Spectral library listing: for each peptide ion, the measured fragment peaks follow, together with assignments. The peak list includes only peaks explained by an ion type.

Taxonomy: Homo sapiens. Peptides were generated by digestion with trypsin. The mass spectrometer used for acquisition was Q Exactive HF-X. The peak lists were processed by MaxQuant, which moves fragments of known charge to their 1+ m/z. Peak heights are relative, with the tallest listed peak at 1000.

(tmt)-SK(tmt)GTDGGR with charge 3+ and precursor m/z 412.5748
112.087 = 69 = immonium R-NH3
157.108 = 15 = y1-H2O
158.093 = 110 = y1-NH3
175.119 = 177 = y1
230.170 = 114 = cleaved tag
272.136 = 30 = y3-NH3
289.162 = 366 = y3
289.207 = 14 = a1
317.202 = 26 = b1
404.189 = 14 = y4
406.572 = 18 = p-H2O^3+
416.769 = 20 = b4^2+
562.258 = 28 = y6
947.557 = 311 = b5
1004.579 = 52 = b6
1061.603 = 40 = b7
1235.712 = 1000 = p
Confidence: confident

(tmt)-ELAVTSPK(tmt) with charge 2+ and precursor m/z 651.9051
102.055 = 22 = immonium E
230.170 = 617 = cleaved tag
331.218 = 80 = a1
359.212 = 190 = b1
376.276 = 224 = y1
444.302 = 28 = a2
472.297 = 117 = b2
473.328 = 315 = y2
543.334 = 198 = b3
560.361 = 105 = y3
614.409 = 19 = a4
642.403 = 120 = b4
661.409 = 134 = y4
743.450 = 75 = b5
760.476 = 56 = y5
812.473 = 27 = b6-H2O
830.481 = 64 = b6
831.517 = 72 = y6
944.599 = 38 = y7
1302.803 = 1000 = p
Confidence: confident

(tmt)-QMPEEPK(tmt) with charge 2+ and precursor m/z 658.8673
230.170 = 1000 = cleaved tag
330.234 = 136 = a1
358.229 = 552 = b1
376.276 = 221 = y1
461.274 = 85 = a2
473.329 = 656 = y2
489.269 = 235 = b2
602.372 = 53 = y3
715.365 = 71 = b4
828.467 = 342 = y5
844.408 = 151 = b5
959.508 = 133 = y6
Confidence: fairly confident